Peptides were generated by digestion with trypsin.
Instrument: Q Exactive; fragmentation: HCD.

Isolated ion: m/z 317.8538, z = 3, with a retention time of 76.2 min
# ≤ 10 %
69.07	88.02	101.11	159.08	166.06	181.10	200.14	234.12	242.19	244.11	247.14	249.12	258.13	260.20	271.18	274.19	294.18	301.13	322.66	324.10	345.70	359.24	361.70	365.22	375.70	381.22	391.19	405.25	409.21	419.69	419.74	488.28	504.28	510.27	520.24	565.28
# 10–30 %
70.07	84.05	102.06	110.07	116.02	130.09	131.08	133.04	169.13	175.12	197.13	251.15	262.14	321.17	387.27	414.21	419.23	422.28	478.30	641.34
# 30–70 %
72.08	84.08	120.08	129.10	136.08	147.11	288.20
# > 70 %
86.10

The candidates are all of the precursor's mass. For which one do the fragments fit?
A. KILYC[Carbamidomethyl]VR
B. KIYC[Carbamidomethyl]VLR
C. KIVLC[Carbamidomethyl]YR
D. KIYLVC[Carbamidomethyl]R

Choice B, KIYC[Carbamidomethyl]VLR.

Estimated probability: 99%
Annotated peaks: 175.12 y1 | 288.20 y2 | 387.27 y3 | 242.19 b2 | 405.25 b3 | 565.28 b4 | 271.18 y2-NH3 | 101.11 a1 | 72.08 imm V | 84.08 imm K-NH3 | 86.10 imm L/I | 133.04 imm C(cam) | 136.08 imm Y